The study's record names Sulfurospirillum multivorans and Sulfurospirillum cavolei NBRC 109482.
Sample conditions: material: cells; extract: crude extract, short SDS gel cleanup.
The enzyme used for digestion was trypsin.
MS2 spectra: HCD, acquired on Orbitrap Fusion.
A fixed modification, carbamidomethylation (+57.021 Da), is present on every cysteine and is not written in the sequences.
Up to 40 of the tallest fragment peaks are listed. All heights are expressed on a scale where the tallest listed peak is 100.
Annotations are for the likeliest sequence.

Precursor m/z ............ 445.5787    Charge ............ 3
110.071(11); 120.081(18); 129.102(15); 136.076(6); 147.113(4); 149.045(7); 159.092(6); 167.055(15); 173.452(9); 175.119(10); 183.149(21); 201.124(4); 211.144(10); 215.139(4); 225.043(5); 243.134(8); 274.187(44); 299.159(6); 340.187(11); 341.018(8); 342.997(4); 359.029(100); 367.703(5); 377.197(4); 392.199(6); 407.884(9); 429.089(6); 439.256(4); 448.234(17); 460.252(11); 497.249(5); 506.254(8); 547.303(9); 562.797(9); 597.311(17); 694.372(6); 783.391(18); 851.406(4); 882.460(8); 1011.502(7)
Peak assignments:
- 175.119: y1
- 274.187: y2
- 460.252: y4
- 597.311: y5
- 299.159: y5^2+
- 783.391: y6
- 392.199: y6^2+
- 882.460: y7
- 1011.502: y8
- 506.254: y8^2+
- 562.797: y9^2+
- 407.884: y10^3+
- 211.144: b2
- 497.249: y8-H2O^2+
- 183.149: a2
- 215.139: LE-CO internal
- 243.134: LE internal
- 340.187: PLE internal
- 439.256: PLEV internal
- 110.071: immonium H
- 159.092: immonium W
Possible identities: {"IPLEVWHADVR": "99%"}
Modifications: none
Molecular formula: C62H95N17O16
Calculated monoisotopic mass: 1333.7143 Da
Share of listed intensity explained: 49%
Backbone bonds with an ion: 9 of 10
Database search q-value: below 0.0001
Order not shown by the fragments: A8-D9